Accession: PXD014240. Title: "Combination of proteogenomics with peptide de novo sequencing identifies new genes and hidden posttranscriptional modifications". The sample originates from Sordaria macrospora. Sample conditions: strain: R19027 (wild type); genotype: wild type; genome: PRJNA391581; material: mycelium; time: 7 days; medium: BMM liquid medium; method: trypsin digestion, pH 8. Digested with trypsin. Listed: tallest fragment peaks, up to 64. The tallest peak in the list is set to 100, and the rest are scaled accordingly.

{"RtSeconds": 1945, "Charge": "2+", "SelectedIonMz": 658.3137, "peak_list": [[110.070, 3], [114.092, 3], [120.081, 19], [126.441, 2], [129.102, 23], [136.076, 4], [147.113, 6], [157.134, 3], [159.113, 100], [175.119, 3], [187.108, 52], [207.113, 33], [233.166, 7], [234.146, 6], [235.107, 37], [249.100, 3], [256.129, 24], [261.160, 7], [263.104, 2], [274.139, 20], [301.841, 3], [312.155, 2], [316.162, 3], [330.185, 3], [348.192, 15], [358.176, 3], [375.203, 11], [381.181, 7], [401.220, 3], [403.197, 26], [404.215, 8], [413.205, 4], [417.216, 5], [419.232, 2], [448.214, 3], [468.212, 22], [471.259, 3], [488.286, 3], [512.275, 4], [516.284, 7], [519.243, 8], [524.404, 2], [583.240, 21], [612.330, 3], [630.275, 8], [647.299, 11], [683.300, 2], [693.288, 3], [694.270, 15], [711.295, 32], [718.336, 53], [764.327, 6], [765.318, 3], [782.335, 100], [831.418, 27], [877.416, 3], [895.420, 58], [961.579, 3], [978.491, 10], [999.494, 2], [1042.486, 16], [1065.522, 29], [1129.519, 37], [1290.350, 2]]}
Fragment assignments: 782.335 -> y7, 159.113 -> a2, 895.420 -> y8, 718.336 -> y7-CH4SO, 187.108 -> b2, 235.107 -> internal SF, 1129.519 -> y10, 207.113 -> internal SF-CO, 711.295 -> y6, 1065.522 -> y10-CH4SO, 831.418 -> y8-CH4SO, 403.197 -> b4-H2O, 256.129 -> b3-H2O, 129.102 -> y1-H2O, 468.212 -> y4, 583.240 -> y5, 274.139 -> b3, 120.081 -> immonium F, 1042.486 -> y9, 348.192 -> internal SFL, 694.270 -> y6-NH3, 647.299 -> y6-CH4SO, 978.491 -> y9-CH4SO, 519.243 -> y5-CH4SO, 404.215 -> y4-CH4SO, 381.181 -> y3, 261.160 -> internal FL, 516.284 -> b5-H2O, 233.166 -> internal FL-CO, 147.113 -> y1, 234.146 -> y2, 764.327 -> y7-H2O, 693.288 -> y6-H2O, 877.416 -> y8-H2O, 448.214 -> y8^2, 419.232 -> internal SFLA
Proposed peptide: SVSFLAQDSM[Oxidation]SK
Assignment confidence: 0.99
Lower-ranked matches: n/a
PTMs: oxidation on M10
Theoretical neutral mass: 1314.6126 Da
Error: +0.2 ppm
Intensity explained: 90%
Protein's organism: Sordaria macrospora
Observed mass: 1314.613 Da